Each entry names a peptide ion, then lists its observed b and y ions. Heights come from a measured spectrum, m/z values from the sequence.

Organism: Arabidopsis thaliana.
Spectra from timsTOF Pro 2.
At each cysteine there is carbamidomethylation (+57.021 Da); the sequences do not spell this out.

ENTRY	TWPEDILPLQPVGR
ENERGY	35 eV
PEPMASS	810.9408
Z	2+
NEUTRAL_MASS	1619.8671
288.134,999 = b2
766.457,839 = y7
428.262,820 = y4
879.541,721 = y8
742.341,679 = b6
855.425,635 = b7
556.320,623 = y5
1333.747,469 = y12
1236.695,444 = y11
629.257,395 = b5
992.625,278 = y9
1107.652,136 = y10

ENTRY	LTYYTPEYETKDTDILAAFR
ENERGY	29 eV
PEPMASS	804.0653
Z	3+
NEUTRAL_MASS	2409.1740
1016.997,999 = y17++
884.941,686 = y15++
935.465,681 = y16++
464.262,569 = y4
642.313,533 = b5
1098.528,518 = y18++
577.346,507 = y5
690.430,502 = y6
771.894,471 = y13++
1149.052,307 = y19++
906.504,174 = y8
1379.717,113 = y12
1149.626,46 = y10

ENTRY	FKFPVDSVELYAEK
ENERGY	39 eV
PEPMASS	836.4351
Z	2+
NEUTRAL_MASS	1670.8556
276.171,999 = b2
1396.699,593 = y12
752.383,523 = y6
938.483,438 = y8
423.239,374 = b3
1249.631,358 = y11
1053.510,347 = y9
1396.715,342 = b12
1049.530,299 = b9
623.340,128 = y5

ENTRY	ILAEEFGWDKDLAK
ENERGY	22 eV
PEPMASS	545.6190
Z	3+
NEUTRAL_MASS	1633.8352
669.322,999 = y11++
761.383,789 = y13++
704.841,593 = y12++
540.280,545 = y9++
932.484,473 = y8
744.872,454 = b13++
875.462,406 = y7
1079.552,220 = y9

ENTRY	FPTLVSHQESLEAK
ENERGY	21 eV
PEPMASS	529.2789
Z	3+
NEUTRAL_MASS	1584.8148
564.288,999 = y10++
719.880,798 = y13++
402.709,791 = y7++
720.362,661 = b13++
514.754,539 = y9++
941.469,532 = y8
676.351,525 = y6
671.354,435 = y12++
620.830,409 = y11++
1126.553,260 = b10
547.309,253 = y5

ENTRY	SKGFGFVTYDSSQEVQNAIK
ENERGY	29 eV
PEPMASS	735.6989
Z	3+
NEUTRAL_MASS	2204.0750
465.256,999 = y8++
767.346,920 = b14++
723.382,803 = b7
595.280,783 = b11++
672.404,771 = y6
260.197,731 = y2
445.277,725 = y4
551.764,725 = b10++
929.505,673 = y8
573.336,575 = y5
973.450,575 = b18++
741.857,555 = y13++
1103.569,529 = y10
624.314,503 = b6
824.430,490 = b8
987.493,470 = b9
1102.520,450 = b10
1218.596,438 = y11
801.446,418 = y7
1404.643,405 = b13

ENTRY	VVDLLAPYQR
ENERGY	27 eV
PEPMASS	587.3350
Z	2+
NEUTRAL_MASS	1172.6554
563.294,999 = y4
540.339,823 = b5
747.415,679 = y6
860.499,578 = y7
427.255,553 = b4
314.171,521 = b3
634.331,515 = y5
611.376,446 = b6
975.526,371 = y8

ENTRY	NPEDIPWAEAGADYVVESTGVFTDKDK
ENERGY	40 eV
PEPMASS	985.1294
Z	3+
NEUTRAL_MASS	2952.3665
851.912,999 = y15++
753.378,524 = y6
456.173,512 = b4
852.389,462 = b7
1325.658,413 = y12
1193.066,376 = y22++
666.309,253 = b6
569.257,62 = b5
852.446,55 = y7

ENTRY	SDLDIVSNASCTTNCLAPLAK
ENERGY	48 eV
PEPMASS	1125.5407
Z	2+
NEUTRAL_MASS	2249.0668
428.287,999 = y4
499.324,718 = y5
544.261,703 = b5
844.405,529 = b8
1335.640,514 = y12
316.150,490 = b3
1002.474,485 = b10
915.442,475 = b9
772.439,417 = y7
431.177,359 = b4
1248.608,344 = y11
730.362,301 = b7
643.330,281 = b6
1638.673,242 = b15
1607.752,238 = y15
612.408,223 = y6
1406.677,170 = y13
987.529,97 = y9

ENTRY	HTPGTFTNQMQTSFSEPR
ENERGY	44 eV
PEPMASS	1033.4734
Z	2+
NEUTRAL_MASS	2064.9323
641.304,999 = b6
951.453,729 = y8
1425.643,655 = y12
272.172,639 = y2
1082.494,622 = y9
1115.494,606 = b10
856.395,442 = b8
722.347,369 = y6

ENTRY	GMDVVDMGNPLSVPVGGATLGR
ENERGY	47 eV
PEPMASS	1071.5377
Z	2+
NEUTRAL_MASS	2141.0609
827.473,999 = y9
1223.711,853 = y13
304.096,589 = b3
805.322,583 = b8
748.300,535 = b7
517.309,519 = y5
1525.816,454 = y16
631.352,346 = y7
1013.574,346 = y11
926.542,324 = y10
1337.754,270 = y14
1315.602,232 = b13
919.365,49 = b9

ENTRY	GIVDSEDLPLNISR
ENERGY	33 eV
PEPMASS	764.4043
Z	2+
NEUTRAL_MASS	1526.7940
699.415,999 = y6
927.526,760 = y8
375.235,704 = y3
1039.531,515 = b10
1143.600,502 = y10
812.499,496 = y7
601.283,339 = b6
716.310,276 = b7
1056.568,251 = y9
1258.627,132 = y11
270.181,113 = b3